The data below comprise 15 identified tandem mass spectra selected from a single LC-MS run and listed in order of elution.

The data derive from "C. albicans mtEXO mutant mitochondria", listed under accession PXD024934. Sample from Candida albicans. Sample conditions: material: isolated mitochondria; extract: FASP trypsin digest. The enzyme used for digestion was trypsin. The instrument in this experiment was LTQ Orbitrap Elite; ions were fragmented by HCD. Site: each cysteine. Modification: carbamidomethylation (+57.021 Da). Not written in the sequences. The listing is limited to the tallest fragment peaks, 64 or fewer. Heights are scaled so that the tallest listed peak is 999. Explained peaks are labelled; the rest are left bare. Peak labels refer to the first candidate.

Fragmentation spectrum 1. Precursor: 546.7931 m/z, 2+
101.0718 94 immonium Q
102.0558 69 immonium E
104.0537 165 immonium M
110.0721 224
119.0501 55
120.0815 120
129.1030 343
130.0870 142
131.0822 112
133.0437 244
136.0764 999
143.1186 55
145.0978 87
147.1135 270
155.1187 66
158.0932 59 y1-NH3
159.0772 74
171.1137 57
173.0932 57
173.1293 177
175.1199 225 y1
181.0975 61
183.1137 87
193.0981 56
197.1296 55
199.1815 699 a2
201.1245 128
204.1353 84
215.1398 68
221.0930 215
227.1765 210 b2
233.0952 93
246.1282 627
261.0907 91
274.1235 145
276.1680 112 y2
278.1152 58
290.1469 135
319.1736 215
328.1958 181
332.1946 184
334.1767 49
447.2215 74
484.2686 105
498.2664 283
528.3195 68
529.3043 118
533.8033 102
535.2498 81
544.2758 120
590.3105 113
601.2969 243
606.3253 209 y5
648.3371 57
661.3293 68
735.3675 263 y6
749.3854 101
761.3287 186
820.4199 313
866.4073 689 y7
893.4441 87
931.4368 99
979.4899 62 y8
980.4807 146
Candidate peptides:
- LIMETQTTR | 0.99
PTMs: none | Elemental formula: C45H81N13O16S | Theoretical neutral mass: 1091.5645 Da | Precursor error: +6.5 ppm | Explained intensity: 26%

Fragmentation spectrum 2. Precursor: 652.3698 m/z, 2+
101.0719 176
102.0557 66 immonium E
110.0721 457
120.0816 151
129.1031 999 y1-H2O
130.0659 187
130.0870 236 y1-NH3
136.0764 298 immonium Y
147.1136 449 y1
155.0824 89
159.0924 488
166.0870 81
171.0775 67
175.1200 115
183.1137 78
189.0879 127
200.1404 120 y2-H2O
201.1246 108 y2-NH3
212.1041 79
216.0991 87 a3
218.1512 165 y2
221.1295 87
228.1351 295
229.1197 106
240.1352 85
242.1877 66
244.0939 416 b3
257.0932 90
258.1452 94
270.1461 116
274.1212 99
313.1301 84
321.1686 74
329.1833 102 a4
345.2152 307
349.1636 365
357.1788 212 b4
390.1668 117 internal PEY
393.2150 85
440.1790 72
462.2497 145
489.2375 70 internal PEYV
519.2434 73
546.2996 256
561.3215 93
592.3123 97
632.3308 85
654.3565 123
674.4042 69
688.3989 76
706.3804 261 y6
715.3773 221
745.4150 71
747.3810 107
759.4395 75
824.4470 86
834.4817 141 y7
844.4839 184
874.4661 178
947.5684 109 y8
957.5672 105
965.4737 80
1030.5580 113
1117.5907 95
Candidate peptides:
- GDALLKPEYVAK | 0.99
PTMs: none | Elemental formula: C60H98N14O18 | Theoretical neutral mass: 1302.7184 Da | Precursor error: +5.1 ppm | Explained intensity: 38%

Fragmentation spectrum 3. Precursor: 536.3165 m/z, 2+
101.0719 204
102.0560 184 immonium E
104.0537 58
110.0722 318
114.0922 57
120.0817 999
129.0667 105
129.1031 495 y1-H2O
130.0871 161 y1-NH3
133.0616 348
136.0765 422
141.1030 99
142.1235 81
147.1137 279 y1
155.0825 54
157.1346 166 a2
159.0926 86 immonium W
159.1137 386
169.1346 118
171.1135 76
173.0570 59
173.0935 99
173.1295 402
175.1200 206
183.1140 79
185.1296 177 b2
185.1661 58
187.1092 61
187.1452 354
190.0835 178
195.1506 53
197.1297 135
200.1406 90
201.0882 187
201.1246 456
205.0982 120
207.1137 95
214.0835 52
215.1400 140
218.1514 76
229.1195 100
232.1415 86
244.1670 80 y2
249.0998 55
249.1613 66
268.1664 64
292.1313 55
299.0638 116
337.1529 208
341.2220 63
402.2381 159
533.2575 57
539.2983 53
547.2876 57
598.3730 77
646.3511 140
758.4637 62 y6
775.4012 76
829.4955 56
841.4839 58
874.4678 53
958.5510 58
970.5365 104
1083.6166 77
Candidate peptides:
- IAELSWKPK | 0.90
PTMs: none | Elemental formula: C51H82N12O13 | Theoretical neutral mass: 1070.6124 Da | Precursor error: +5.6 ppm | Explained intensity: 17%

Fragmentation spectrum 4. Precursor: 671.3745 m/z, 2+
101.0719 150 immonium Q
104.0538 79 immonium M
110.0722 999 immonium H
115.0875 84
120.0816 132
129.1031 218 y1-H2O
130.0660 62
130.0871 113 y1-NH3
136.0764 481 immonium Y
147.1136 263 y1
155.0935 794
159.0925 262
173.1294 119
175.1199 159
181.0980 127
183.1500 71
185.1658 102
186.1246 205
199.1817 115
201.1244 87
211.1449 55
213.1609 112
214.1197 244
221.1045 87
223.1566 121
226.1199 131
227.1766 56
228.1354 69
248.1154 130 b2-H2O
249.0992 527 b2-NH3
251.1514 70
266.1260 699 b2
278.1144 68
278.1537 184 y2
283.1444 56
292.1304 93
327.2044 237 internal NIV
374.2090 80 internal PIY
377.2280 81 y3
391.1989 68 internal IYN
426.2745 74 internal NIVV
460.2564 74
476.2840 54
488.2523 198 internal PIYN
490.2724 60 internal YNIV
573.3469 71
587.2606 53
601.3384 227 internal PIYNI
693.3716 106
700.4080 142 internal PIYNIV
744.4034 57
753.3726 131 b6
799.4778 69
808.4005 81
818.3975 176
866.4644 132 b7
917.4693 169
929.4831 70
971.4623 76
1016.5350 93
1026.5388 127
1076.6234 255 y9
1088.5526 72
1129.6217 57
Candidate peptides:
- HQPIYNIVVMK | 0.99
PTMs: none | Elemental formula: C62H100N16O15S | Theoretical neutral mass: 1340.7275 Da | Precursor error: +5.2 ppm | Explained intensity: 53%

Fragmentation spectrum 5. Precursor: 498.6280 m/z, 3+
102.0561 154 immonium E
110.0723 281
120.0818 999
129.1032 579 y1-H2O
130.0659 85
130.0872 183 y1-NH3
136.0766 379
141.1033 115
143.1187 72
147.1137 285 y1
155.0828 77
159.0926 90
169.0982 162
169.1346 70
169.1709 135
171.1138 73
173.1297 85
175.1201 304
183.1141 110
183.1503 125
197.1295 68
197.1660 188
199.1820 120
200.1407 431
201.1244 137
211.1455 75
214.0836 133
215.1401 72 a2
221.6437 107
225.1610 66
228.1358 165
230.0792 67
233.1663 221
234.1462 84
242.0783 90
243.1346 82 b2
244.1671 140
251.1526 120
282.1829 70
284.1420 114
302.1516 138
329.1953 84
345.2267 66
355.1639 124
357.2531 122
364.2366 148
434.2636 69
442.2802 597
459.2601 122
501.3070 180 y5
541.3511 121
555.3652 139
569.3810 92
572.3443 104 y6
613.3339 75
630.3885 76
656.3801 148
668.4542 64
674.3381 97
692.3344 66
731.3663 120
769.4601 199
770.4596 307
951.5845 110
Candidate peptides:
- IEIPAGEVIAPGSIK | 0.90
PTMs: none | Elemental formula: C68H116N16O21 | Theoretical neutral mass: 1492.8501 Da | Precursor error: +8.1 ppm | Explained intensity: 16%

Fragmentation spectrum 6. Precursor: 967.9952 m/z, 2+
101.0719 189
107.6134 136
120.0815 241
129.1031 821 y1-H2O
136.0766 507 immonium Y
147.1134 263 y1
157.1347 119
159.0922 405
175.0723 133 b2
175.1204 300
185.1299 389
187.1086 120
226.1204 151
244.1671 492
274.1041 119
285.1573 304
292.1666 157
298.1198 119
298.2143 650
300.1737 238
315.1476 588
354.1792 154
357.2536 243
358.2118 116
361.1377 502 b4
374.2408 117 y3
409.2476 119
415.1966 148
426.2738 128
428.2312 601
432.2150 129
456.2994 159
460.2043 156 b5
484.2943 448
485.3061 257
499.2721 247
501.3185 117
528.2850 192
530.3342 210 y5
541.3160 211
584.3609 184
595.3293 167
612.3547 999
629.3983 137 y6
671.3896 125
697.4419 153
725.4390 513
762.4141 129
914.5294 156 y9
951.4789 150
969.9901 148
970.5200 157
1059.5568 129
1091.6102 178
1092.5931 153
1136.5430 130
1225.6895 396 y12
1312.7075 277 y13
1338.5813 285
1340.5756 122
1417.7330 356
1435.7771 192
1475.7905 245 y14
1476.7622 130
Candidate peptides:
- SSADVYSPVDGEVVGVNLK | 0.99
PTMs: none | Elemental formula: C84H135N21O31 | Theoretical neutral mass: 1933.9633 Da | Precursor error: +6.5 ppm | Explained intensity: 24%

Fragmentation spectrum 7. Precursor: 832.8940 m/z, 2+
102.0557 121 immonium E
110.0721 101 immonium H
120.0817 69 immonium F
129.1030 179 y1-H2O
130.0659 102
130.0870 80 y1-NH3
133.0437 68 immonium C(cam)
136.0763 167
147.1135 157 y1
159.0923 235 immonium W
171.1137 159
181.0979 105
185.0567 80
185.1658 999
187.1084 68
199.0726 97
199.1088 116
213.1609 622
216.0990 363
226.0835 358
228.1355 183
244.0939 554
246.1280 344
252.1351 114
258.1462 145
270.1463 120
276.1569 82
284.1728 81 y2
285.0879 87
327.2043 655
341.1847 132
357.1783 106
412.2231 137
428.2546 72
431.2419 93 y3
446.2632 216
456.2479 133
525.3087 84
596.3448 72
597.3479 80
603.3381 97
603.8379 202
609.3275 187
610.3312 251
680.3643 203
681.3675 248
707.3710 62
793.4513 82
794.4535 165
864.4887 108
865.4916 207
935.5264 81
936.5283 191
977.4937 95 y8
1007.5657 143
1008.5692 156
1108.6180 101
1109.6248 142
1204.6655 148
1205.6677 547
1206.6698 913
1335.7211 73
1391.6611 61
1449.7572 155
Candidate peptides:
- WDSGELSCVSIFHK | 0.90
PTMs: only the fixed ones | Elemental formula: C74H109N19O23S | Theoretical neutral mass: 1663.7664 Da | Precursor error: +4.2 ppm | Explained intensity: 10%

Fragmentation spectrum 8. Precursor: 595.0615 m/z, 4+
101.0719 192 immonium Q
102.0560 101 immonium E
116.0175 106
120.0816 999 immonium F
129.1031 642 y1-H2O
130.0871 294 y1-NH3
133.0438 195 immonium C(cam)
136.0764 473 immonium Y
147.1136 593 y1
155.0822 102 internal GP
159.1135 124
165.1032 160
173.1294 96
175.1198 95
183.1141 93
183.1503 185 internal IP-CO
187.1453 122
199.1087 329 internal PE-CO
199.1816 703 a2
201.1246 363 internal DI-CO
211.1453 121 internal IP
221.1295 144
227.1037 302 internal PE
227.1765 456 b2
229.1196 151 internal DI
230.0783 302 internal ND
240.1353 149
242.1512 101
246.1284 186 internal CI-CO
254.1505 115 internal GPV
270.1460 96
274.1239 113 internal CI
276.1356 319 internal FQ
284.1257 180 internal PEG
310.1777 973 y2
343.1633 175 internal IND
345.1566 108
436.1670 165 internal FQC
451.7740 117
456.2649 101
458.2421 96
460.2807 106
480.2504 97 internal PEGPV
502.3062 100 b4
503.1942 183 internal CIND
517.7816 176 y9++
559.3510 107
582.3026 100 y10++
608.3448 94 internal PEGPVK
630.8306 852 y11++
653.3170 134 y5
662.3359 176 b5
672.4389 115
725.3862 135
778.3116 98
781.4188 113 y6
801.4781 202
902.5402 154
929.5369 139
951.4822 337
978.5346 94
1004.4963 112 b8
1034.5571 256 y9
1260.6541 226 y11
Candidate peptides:
- IIFQCINDIPEGPVKVEDYK | 0.99
PTMs: only the fixed ones | Elemental formula: C108H169N25O33S | Theoretical neutral mass: 2376.2035 Da | Precursor error: +5.6 ppm | Explained intensity: 78%

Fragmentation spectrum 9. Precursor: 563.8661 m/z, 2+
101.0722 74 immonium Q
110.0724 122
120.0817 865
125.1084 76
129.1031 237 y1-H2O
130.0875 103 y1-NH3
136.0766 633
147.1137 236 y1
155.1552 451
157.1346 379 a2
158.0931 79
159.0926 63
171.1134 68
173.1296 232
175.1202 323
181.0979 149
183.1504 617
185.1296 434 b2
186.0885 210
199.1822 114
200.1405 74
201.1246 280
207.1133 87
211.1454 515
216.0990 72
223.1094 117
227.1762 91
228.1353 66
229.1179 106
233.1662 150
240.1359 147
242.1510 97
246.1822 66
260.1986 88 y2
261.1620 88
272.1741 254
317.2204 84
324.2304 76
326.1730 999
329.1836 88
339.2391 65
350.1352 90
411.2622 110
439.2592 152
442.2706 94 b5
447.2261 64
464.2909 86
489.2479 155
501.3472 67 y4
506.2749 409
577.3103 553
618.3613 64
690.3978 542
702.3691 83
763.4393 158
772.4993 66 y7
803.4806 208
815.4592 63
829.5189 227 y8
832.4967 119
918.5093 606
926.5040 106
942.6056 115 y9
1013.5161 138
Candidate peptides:
- IALGSALLQLK | 0.90
PTMs: none | Elemental formula: C52H95N13O14 | Theoretical neutral mass: 1125.7121 Da | Precursor error: +4.9 ppm | Explained intensity: 16%

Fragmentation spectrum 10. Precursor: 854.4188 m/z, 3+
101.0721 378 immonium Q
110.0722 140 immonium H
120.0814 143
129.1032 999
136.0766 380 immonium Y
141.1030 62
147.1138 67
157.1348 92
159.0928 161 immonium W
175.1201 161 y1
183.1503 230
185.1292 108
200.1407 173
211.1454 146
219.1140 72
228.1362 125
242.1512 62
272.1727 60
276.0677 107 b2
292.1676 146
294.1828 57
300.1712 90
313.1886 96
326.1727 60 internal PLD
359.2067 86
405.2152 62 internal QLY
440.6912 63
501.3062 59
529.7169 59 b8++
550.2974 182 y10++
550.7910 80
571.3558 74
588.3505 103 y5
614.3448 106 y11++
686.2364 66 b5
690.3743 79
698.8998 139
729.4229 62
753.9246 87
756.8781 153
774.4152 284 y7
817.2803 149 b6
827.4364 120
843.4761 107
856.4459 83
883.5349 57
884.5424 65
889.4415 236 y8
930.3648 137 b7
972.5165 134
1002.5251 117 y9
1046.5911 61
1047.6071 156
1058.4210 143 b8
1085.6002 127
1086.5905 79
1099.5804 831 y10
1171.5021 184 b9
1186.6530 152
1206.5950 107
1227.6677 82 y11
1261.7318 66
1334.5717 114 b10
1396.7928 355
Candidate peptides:
- CDWSHMLQLYKPLDGESVVQR | 0.99
PTMs: only the fixed ones | Elemental formula: C112H173N31O34S2 | Theoretical neutral mass: 2560.2203 Da | Precursor error: +5.6 ppm | Explained intensity: 45%

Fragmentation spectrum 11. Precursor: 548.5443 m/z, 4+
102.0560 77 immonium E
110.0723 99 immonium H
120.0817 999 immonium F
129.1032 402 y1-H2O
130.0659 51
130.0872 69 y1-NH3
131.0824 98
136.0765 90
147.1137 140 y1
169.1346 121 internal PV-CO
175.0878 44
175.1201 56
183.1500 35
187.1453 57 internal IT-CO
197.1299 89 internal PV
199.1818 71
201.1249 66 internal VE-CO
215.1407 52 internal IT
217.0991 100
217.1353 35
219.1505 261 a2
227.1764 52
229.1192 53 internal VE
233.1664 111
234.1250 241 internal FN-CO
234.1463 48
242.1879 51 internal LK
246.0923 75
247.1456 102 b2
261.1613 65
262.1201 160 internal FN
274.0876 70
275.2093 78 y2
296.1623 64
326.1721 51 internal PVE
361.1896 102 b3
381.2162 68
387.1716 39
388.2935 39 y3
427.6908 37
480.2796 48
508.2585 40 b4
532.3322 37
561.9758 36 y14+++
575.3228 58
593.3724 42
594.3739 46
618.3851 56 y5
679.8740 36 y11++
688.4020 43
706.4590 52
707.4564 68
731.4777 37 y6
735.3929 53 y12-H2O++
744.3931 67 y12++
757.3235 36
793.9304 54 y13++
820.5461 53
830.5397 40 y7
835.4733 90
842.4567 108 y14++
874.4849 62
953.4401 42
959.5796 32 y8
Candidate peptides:
- VFNFPVEFDHEVITELKK | 0.99
PTMs: none | Elemental formula: C104H155N23O29 | Theoretical neutral mass: 2190.1361 Da | Precursor error: +5.5 ppm | Explained intensity: 67%

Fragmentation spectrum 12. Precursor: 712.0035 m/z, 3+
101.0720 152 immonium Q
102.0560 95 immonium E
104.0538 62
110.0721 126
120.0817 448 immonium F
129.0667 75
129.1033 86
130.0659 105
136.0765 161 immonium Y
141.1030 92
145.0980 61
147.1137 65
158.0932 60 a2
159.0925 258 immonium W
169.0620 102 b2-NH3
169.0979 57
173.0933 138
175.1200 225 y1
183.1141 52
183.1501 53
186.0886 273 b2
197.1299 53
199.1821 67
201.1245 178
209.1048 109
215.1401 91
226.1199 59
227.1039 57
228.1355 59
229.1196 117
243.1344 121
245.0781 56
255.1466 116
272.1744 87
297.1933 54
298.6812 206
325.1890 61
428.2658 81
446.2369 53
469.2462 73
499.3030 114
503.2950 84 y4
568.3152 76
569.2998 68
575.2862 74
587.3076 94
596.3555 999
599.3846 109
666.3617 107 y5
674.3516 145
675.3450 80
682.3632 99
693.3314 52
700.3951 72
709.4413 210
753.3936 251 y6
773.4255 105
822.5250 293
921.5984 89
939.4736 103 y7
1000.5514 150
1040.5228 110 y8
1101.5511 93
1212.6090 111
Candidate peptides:
- GQIEDEFFQTWSYSQLR | 0.90
PTMs: none | Elemental formula: C97H136N24O31 | Theoretical neutral mass: 2132.9803 Da | Precursor error: +3.9 ppm | Explained intensity: 30%
Looks chimeric with: TAITEALQGTDLVIIPAGVPR (3+, m/z 712.41): b2 173.0933, y2 272.1744, y4 428.2658, y5 499.3030, b6 587.3076, y6 596.3555, b7 700.3951, y7 709.4413, y8 822.5250, y9 921.5984, b11 1101.5511

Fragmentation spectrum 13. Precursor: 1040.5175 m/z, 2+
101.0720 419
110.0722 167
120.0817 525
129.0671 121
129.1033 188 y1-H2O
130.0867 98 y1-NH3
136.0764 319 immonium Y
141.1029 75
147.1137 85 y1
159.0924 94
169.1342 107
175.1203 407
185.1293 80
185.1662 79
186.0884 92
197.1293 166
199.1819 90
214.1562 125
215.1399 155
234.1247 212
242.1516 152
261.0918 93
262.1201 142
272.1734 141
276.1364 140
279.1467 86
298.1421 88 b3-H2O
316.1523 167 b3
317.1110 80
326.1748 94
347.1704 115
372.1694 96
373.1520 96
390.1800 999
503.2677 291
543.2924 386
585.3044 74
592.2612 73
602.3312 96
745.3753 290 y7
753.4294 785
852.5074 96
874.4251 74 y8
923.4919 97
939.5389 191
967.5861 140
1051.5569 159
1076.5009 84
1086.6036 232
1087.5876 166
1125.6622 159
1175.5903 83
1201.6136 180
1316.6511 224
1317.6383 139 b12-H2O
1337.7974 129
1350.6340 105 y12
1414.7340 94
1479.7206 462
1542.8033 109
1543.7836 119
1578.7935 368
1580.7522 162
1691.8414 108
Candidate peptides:
- VDTLMGIAELYEPIDDGTK | 0.90
PTMs: none | Elemental formula: C91H146N20O33S | Theoretical neutral mass: 2079.0082 Da | Precursor error: +5.9 ppm | Explained intensity: 13%

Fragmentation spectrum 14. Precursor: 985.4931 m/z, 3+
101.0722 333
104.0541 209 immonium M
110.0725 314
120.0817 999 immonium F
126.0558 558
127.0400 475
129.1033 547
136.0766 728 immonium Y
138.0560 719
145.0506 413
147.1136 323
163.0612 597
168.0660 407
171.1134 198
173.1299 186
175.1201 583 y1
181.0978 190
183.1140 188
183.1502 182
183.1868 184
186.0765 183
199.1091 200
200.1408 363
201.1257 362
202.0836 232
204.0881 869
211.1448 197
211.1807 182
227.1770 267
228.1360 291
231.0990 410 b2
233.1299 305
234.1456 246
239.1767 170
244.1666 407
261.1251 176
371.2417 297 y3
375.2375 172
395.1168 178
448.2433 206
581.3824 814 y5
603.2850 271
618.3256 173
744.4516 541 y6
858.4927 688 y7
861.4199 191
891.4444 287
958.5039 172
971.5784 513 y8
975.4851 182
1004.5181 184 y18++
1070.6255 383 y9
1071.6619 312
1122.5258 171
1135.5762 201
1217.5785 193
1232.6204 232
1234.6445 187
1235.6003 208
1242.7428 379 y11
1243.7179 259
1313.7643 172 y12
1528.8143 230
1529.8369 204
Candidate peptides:
- TELNFNNNDMPYSTATAVLNYPLPVR | 0.90
PTMs: none | Elemental formula: C131H200N34O42S | Theoretical neutral mass: 2953.4280 Da | Precursor error: +10.0 ppm | Explained intensity: 33%
Looks chimeric with: VLSHLYSSAFQGYSLALPTLGTTESVENLENQDSLR (4+, m/z 985.75): y3 375.2375, y5 618.3256, b9 958.5039, y10 1217.5785

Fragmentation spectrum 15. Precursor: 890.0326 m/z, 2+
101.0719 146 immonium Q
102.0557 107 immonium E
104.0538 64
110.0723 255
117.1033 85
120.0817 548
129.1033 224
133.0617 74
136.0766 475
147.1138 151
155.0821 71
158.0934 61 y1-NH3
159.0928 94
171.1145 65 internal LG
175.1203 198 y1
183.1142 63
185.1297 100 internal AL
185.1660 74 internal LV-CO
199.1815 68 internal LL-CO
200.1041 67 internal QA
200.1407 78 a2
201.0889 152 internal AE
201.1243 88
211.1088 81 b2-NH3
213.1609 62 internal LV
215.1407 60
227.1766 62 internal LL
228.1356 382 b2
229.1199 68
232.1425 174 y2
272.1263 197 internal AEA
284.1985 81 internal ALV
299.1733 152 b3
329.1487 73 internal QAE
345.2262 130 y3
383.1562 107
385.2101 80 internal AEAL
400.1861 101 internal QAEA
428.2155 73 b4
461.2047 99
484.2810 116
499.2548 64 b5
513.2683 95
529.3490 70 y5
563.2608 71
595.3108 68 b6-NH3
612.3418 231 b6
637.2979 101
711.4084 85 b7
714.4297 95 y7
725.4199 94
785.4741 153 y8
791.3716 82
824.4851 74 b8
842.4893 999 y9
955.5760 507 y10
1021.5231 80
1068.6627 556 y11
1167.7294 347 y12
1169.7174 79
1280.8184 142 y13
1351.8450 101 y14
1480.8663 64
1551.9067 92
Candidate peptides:
- VQAEALVLLGANAAIIGR | 0.99
PTMs: none | Elemental formula: C79H139N23O23 | Theoretical neutral mass: 1778.0414 Da | Precursor error: +5.2 ppm | Explained intensity: 65%